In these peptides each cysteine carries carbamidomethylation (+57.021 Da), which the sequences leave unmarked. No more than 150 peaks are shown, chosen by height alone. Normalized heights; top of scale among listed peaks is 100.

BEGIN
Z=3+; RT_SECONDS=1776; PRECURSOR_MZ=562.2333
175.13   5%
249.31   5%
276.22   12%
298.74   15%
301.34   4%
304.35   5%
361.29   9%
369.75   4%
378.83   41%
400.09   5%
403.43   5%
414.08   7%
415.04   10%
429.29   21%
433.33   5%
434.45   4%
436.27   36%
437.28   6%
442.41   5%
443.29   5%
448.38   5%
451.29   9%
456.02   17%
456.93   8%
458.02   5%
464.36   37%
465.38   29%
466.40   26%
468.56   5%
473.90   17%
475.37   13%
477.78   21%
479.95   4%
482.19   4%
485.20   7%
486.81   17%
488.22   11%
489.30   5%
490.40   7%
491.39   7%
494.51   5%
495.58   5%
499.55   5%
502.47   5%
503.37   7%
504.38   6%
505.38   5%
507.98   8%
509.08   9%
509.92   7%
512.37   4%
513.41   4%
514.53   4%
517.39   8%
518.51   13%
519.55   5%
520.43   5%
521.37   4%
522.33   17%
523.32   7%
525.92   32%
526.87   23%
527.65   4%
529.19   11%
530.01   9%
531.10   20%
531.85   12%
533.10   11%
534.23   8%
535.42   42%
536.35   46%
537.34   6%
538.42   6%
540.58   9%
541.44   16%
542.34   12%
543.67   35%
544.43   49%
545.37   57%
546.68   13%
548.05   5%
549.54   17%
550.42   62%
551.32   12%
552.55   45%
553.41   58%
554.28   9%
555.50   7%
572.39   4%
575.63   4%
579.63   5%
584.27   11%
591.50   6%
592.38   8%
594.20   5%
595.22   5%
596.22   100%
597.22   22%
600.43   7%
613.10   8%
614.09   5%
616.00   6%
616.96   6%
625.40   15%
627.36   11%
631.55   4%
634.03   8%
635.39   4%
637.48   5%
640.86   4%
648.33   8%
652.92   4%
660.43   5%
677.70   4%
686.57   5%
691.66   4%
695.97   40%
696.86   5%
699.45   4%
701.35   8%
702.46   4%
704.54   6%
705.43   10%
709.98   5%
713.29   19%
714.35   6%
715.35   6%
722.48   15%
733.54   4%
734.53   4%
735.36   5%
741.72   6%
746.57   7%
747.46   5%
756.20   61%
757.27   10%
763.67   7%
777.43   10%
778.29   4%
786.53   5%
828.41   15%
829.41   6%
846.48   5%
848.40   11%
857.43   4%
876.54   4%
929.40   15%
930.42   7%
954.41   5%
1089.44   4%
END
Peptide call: IYHAVEDTCCCTR
Conf.: confident
Chemical formula: C67H105N21O24S3
Share of listed intensity explained: 31%
Interpreted peaks:
175.13 → y1
276.22 → y2
298.74 → y4^2+
378.83 → y5^2+
415.04 → b7^2+
429.29 → y6^2+
436.27 → y3
437.28 → y3 iso1
485.20 → b4
486.81 → y7^2+
536.35 → b9-H2O^2+
545.37 → b9^2+
584.27 → b5
596.22 → y4
597.22 → y4 iso1
625.40 → b10^2+
705.43 → b11^2+
713.29 → b6
714.35 → b6 iso1
756.20 → y5
757.27 → y5 iso1
828.41 → b7
829.41 → b7 iso1
857.43 → y6
929.40 → b8
930.42 → b8 iso1
1089.44 → b9

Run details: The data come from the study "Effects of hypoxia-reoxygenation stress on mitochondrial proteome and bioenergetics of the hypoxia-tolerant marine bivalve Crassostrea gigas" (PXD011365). Sample: Magallana gigas. Experimental condition: material: gill mitochondria; extract: phosphoprotein-enriched mitochondrial proteins. The peptides result from digestion with trypsin. Fragmentation | CID. Fragments were measured at unit resolution, so match them within 0.5 m/z.